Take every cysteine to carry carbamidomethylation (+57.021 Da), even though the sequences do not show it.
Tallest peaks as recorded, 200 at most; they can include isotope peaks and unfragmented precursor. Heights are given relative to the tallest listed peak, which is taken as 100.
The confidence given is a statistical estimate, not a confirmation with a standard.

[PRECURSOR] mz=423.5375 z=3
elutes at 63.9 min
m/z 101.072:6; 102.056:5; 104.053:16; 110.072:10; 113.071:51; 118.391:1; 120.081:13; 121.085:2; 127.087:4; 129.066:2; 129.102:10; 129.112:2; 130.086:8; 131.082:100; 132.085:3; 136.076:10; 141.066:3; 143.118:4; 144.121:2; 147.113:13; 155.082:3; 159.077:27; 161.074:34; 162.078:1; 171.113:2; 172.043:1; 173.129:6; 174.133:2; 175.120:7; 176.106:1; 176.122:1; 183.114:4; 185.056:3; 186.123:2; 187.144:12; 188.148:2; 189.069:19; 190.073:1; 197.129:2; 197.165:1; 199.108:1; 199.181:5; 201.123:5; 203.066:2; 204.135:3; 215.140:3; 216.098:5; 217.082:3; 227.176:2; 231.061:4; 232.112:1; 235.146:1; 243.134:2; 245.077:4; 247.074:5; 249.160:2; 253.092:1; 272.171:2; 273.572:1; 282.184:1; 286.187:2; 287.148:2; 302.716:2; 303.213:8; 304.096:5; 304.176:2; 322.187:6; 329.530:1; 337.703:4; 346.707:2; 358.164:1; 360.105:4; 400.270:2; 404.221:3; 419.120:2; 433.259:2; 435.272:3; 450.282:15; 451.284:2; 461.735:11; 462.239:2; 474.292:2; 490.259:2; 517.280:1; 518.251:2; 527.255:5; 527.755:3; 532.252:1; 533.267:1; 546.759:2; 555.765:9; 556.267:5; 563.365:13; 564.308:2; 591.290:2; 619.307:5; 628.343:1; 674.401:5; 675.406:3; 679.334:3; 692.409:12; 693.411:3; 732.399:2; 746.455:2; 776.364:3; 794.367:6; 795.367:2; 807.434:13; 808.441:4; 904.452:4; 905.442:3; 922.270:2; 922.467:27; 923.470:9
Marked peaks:
147.11: y1
303.21: y2
450.28: y3
563.37: y4
282.18: y4^2+
692.41: y5
346.71: y5^2+
807.43: y6
404.22: y6^2+
922.47: y7
461.74: y7^2+
527.26: y8^2+
555.77: y9^2+
591.29: y10^2+
159.08: b2
216.10: b3
129.10: y1-18
130.09: y1-17
286.19: y2-17
433.26: y3-17
674.40: y5-18
337.70: y5-18^2+
904.45: y7-18
905.44: y7-17
518.25: y8-18^2+
546.76: y9-18^2+
141.07: b2-18
131.08: a2
101.07: internal AG-28
129.07: internal AG
161.07: internal GM-28
189.07: internal GM
203.07: internal DD-28
215.14: internal EL-28
217.08: internal DE-28
231.06: internal DD
243.13: internal EL
245.08: internal DE
247.07: internal MD
304.10: internal GMD
304.18: internal FR
358.16: internal DEL
360.11: internal DDE
419.12: internal GMDD
102.06: imm(E)
104.05: imm(M)
120.08: imm(F)
129.11: imm(R)
121.09: imm(F) M+1
132.09: a2 M+1
162.08: internal GM-28 M+1
190.07: internal GM M+1
451.28: y3 M+1
462.24: y7^2+ M+1
527.76: y8^2+ M+1
556.27: y9^2+ M+1
675.41: y5-18 M+1
693.41: y5 M+1
808.44: y6 M+1
923.47: y7 M+1
Likeliest peptide: SAGMDDELFRK - near certain
Mods: none
Backbone bonds with an ion: 10 of 10
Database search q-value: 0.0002
Order not shown by the fragments: none

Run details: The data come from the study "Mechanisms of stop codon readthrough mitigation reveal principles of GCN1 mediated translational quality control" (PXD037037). Organisms in this study: Caenorhabditis elegans and Homo sapiens. The sample was digested using trypsin. For these measurements the instrument was Q Exactive HF and fragmentation was done by HCD.